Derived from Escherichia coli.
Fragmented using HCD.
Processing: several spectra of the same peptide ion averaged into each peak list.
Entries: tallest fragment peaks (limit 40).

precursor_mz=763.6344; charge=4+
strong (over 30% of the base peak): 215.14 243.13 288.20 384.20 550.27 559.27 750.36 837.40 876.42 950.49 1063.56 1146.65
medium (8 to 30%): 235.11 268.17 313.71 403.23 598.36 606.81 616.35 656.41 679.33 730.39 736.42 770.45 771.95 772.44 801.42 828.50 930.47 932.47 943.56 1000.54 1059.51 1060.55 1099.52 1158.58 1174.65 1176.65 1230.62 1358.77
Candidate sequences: {"IEAEEEKFDFSILDKVVEEANNVDIR": "90%"}
Formula: C134H211N33O48
Monoisotopic mass: 3050.5084 Da
Share of listed intensity explained: 24%
Protein match: tRNA sulfurtransferase (thiI, P77718)
Position in protein: 360-385
Order not shown by the fragments: I1-E2, A3-V16, N22-V23, I25-R26
Ion assignments: 215.14 = a2, 243.13 = b2, 288.20 = y2, 403.23 = y3, 616.35 = y5, 730.39 = y6, 801.42 = y7, 930.47 = y8, 1059.51 = y9, 1158.58 = y10